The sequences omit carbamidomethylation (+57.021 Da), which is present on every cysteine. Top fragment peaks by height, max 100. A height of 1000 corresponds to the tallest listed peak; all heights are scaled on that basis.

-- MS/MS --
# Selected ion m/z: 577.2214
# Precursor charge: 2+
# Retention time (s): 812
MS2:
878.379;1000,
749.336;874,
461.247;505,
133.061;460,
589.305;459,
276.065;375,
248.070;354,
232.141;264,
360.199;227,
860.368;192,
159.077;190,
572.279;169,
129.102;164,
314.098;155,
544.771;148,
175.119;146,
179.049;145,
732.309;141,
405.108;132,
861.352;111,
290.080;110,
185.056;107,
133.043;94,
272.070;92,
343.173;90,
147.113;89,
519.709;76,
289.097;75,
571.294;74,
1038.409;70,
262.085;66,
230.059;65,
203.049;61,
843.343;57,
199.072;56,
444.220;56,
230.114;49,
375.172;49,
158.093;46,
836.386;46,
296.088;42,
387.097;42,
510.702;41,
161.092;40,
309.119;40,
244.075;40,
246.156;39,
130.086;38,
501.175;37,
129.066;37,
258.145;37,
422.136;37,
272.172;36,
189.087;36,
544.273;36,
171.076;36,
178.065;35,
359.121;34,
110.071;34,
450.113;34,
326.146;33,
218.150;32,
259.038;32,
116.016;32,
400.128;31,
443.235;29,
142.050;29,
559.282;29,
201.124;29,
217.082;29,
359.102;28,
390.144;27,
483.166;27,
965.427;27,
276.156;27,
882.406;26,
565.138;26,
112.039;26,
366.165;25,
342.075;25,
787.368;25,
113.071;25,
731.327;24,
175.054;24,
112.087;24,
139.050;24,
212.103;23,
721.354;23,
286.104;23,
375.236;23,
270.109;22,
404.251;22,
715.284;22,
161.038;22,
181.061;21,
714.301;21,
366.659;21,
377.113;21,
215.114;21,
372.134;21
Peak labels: 175.119 is y1, 232.141 is y2, 360.199 is y3, 461.247 is y4, 589.305 is y5, 749.336 is y6, 375.172 is y6 2+, 878.379 is y7, 1038.409 is y8, 519.709 is y8 2+, 276.065 is b2, 405.108 is b3, 565.138 is b4, 158.093 is y1-NH3, 215.114 is y2-NH3, 343.173 is y3-NH3, 443.235 is y4-H2O, 444.220 is y4-NH3, 571.294 is y5-H2O, 572.279 is y5-NH3, 731.327 is y6-H2O, 732.309 is y6-NH3, 366.165 is y6-H2O 2+, 366.659 is y6-NH3 2+, 860.368 is y7-H2O, 861.352 is y7-NH3, 510.702 is y8-H2O 2+, 259.038 is b2-NH3, 387.097 is b3-H2O, 248.070 is a2, 377.113 is a3, 212.103 is int QT-H2O, 230.114 is int QT, 262.085 is int CE-CO, 272.070 is int CE-H2O, 289.097 is int CQ, 290.080 is int CE, 372.134 is int CQT-H2O, 390.144 is int CQT, 450.113 is int CEC, 112.087 is imm R-NH3, 133.043 is imm C(cam)
Proposed sequence: N[Deamidated]CECQTQGR
ID confidence: 99%
Runners-up: -
Mods: deamidation on N1
Calculated mass: 1152.4288 Da
Mass error: -0.5 ppm
Backbone bonds with an ion: 8 of 8
Organism: Homo sapiens
Stretches of unproven order: none

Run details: The sample derives from Homo sapiens. Recorded for this sample: clinical group: histologically normal; time: adult; material: natural killer cells; extract: SDS-PAGE gel protein fractionation; method: gel fractionation, LTQ Orbitrap Elite; fraction: 09. Peptides were produced with trypsin as the protease. Fragmentation by HCD.